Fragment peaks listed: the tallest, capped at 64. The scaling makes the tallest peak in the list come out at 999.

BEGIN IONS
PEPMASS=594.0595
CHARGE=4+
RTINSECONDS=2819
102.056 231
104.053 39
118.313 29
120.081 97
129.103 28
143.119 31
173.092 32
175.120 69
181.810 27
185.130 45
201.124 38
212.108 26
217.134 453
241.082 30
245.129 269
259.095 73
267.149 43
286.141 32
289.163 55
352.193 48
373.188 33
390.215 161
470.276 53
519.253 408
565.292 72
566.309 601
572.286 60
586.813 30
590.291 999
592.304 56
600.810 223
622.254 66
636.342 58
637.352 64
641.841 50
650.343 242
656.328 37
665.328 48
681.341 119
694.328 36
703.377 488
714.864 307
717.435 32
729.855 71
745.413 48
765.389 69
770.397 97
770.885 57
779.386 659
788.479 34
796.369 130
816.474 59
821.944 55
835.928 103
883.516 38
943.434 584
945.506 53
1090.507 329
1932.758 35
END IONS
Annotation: {"y_1": 175.120, "y_2": 289.163, "y_3": 390.215, "y_4": 519.253, "y_5": 590.291, "y_6": 703.377, "y_6++": 352.193, "y_8": 945.506, "b_4": 470.276, "b_10++": 565.292, "b_11++": 600.810, "b_12++": 650.343, "b_13++": 714.864, "b_14++": 779.386, "b_15++": 835.928, "y_3-NH3": 373.188, "y_5-H2O": 572.286, "internal-LA": 185.130, "internal-EE-H2O": 241.082, "internal-EE": 259.095, "internal-GDL": 286.141, "imm E": 102.056, "imm M": 104.053}
Top hit: IREAKGDLMDAVEEILAETNR - 99%
Mods: none; Matched intensity: 54%; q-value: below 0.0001; Observed mass: 2372.209 Da

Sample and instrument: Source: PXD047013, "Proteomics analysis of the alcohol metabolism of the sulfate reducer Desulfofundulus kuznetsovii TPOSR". Organism: Desulfofundulus sp. TPOSR. The sample: strain: TPOSR (DSM 110707); genome: GCF_011393055.1; material: cells; treatment: lactate (20 mM) as electron donor; time: mid-exponential phase. Enzyme used for proteolysis: trypsin. Spectra from Orbitrap Exploris 480, fragmentation method HCD.